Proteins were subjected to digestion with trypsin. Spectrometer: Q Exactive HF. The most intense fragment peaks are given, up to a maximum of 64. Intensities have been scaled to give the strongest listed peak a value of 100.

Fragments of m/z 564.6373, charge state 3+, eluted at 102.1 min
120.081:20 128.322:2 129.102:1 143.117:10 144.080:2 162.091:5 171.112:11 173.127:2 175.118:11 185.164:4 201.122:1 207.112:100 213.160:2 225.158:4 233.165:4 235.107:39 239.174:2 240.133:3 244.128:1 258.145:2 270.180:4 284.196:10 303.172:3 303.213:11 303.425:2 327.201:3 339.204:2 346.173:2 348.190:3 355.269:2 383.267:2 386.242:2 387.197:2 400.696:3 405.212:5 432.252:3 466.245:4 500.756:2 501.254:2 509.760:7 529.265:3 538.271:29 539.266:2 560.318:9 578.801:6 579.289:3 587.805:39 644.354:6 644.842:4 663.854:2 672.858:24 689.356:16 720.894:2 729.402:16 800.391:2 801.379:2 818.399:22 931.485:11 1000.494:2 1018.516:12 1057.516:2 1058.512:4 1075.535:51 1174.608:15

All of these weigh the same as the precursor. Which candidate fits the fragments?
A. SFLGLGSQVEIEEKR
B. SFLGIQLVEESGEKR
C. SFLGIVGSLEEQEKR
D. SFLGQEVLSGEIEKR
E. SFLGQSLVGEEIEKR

Choice C, SFLGIVGSLEEQEKR. b and y ions matched to peaks: 12 for A, 11 for B, 20 for C, 10 for D and 10 for E.

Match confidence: 99%
Identified fragments:
ion	m/z
y1	175.118
y2	303.213
y3	432.252
y4	560.318
y5	689.356
y6	818.399
y7	931.485
y7++	466.245
y8	1018.516
y8++	509.760
y9	1075.535
y9++	538.271
y10	1174.608
y10++	587.805
y11++	644.354
y12++	672.858
y13++	729.402
b2	235.107
b3	348.190
b4	405.212
y6-H2O	800.391
y6-NH3	801.379
y6-H2O++	400.696
y8-H2O	1000.494
y8-H2O++	500.756
y9-H2O	1057.516
y9-NH3	1058.512
y9-H2O++	529.265
y10-H2O++	578.801
y10-NH3++	579.289
y12-H2O++	663.854
y13-NH3++	720.894
b4-H2O	387.197
a2	207.112
int. LG-CO	143.117
int. LG	171.112
int. SL-CO	173.127
int. IV-CO	185.164
int. SL	201.122
int. IV	213.160
int. EK-H2O	240.133
int. VGS	244.128
int. EK	258.145
int. GIV	270.180
int. LGI	284.196
int. GIVG	327.201
int. LGIV	383.267
imm F	120.081
y8-H2O++ isotope	501.254